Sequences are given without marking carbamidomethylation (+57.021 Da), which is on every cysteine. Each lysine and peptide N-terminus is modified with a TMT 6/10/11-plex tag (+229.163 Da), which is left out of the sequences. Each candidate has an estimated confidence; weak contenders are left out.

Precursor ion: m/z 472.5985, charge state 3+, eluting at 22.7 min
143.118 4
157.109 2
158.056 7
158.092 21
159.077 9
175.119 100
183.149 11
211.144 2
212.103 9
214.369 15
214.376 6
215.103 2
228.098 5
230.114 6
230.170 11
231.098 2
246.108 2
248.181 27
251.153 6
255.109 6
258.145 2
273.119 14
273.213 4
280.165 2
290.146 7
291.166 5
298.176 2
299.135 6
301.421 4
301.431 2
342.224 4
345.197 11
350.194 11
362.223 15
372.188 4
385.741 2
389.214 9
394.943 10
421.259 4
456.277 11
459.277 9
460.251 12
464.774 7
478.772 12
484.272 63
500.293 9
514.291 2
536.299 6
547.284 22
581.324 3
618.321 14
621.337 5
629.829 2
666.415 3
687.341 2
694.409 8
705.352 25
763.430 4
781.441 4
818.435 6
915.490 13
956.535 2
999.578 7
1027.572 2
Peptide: DRPLSASAVDR (99%)
Modified residues: only the fixed ones
Theoretical neutral mass: 1414.7731 Da
Explained intensity: 72%
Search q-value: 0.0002
Taxon: Mus musculus
Measured neutral mass: 1414.774 Da
Order not fixed by the main ion series: none
Fragment ions: 175.119: y1; 484.272: b2-17; 705.352: y7; 547.284: y5; 158.092: y1-17; 618.321: y6; 273.119: y2-17; 915.490: y9; 478.772: b7^2; 460.251: y4; 345.197: b1; 183.149: int(PL-28); 230.170: whole tag; 212.103: int(ASA-18); 389.214: y3; 159.077: int(SA); 694.409: b4-17; 999.578: a8; 290.146: y2; 536.299: y10^2; 230.114: int(ASA); 251.153: b2^2; 818.435: y8; 291.166: b3-17^2; 228.098: int(SAS-18); 621.337: b10^2; 372.188: y3-17; 781.441: b5-17; 581.324: b3-17; 215.103: int(VD); 956.535: b7; 1027.572: b8; 211.144: int(PL); 280.165: int(PLS-18); 687.341: y7-18; 298.176: int(PLS); 514.291: b8^2; 258.145: int(SAV); 246.108: int(SAS); 157.109: y1-18

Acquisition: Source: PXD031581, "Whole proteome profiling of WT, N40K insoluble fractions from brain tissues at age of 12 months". Sample organism: Mus musculus. Sample conditions: run type: fraction series; material: hippocampus; time: 12 months of age; extract: RIPA-insoluble fraction (8 M urea, 2% SDS); tmt mix: wild type and N40K transgenic; fraction: 25. The protein sample was treated with trypsin for digestion. Peptides were fragmented with HCD and the spectra were recorded on Q Exactive HF.